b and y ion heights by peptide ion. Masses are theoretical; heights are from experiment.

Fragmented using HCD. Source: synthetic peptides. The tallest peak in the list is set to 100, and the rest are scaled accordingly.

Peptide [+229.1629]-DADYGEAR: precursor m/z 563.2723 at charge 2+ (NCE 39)
175.119 55 y1
246.156 100 y2
345.197 21 b1
416.234 6 b2
531.261 90 b3
595.283 79 y5
694.325 17 b4
710.310 6 y6
751.346 39 b5
781.348 30 y7
880.389 63 b6
951.426 12 b7

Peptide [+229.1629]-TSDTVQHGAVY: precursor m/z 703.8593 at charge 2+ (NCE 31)
182.081 2 y1
281.150 2 y2
499.759 24 b7^2
528.270 93 b8^2
533.277 12 b3
546.267 11 y5
563.788 100 b9^2
613.322 41 b10^2
634.325 13 b4
674.326 1 y6
733.393 25 b5
861.452 67 b6
874.442 1 y8
998.510 4 b7

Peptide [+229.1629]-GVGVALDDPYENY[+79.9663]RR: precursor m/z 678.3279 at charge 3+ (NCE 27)
344.650 2 y4^2
539.229 100 y7^2
542.350 2 b4
596.743 22 y8^2
613.387 5 b5
654.256 2 y9^2
688.293 2 y4
726.471 2 b6
817.335 1 y5
841.498 9 b7
929.932 1 b14^2
956.525 30 b8
1077.451 2 y7

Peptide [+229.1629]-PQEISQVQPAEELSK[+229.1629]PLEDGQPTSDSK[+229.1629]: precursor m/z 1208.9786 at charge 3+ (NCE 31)
376.276 16 y1
455.282 10 b2
463.308 85 y2
578.335 7 y3
584.324 27 b3
665.367 10 y4
697.408 27 b4
751.880 11 y12^2
766.414 4 y5
784.440 13 b5
863.467 62 y6
912.499 26 b6
930.509 22 y13^2
974.025 15 y14^2
991.526 3 y7
1011.567 37 b7
1030.567 16 y15^2
1048.547 100 y8
1062.091 98 b15^2
1095.089 10 y16^2
1139.626 57 b8
1159.610 8 y17^2
1163.574 18 y9
1167.159 11 b17^2
1231.681 16 b18^2
1243.655 41 y19^2
1289.194 63 b19^2
1292.617 9 y10
1307.684 13 y20^2
1317.705 3 b20^2
1357.219 5 y21^2
1381.734 20 b21^2
1436.758 4 b11
1464.764 8 y23^2
1502.754 48 y12
1521.306 7 y24^2
1565.801 7 b12
1581.814 16 b25^2

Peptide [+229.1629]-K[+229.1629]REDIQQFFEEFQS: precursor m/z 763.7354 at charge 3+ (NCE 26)
106.050 2 y1
234.108 20 y2
381.177 7 y3
436.790 1 b3^2
494.303 10 b4^2
550.845 2 b5^2
614.874 9 b6^2
678.904 18 b7^2
752.438 29 b8^2
825.972 23 b9^2
890.493 37 b10^2
955.015 100 b11^2
987.599 2 b4
1028.549 44 b12^2
1092.578 2 b13^2

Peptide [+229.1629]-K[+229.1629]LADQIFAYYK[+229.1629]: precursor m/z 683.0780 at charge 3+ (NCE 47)
294.218 7 b1^2
350.760 6 b2^2
376.276 21 y1
386.278 7 b3^2
443.792 100 b4^2
507.821 32 b5^2
539.339 19 y2
564.363 6 b6^2
587.428 8 b1
637.897 2 b7^2
700.512 2 b2
702.402 8 y3
771.549 2 b3
773.440 7 y4
886.576 12 b4
920.508 3 y5
1014.635 4 b5